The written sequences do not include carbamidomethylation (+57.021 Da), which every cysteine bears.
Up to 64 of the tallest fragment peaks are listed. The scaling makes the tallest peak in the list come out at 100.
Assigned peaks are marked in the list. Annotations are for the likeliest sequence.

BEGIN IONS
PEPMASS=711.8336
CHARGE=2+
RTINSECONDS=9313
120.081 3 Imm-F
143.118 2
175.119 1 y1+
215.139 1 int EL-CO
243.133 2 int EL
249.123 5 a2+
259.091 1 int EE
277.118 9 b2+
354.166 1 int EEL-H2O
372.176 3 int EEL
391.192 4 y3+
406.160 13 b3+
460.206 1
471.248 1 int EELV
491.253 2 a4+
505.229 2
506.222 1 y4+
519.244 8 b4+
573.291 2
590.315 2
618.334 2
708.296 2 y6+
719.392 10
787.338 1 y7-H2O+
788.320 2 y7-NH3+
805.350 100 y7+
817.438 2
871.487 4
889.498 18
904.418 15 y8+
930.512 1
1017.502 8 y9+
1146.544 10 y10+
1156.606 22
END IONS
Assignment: FEELVPAMDSER
Match probability: 99%
Mass error: +2.1 ppm | Intensity explained: 74% | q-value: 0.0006 | Neutral mass: 1421.653 Da | Peptide ends: one end was not made by the enzyme

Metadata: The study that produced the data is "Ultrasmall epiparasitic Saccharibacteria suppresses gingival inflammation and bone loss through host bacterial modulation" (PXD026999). The sample is from Schaalia odontolytica. Experimental condition: material: cell wall; medium: brain heart infusion (BHI) broth; time: 24 h growth; extract: mutanolysin-released cell wall proteins. Digestion enzyme: trypsin. Measured on Orbitrap Fusion.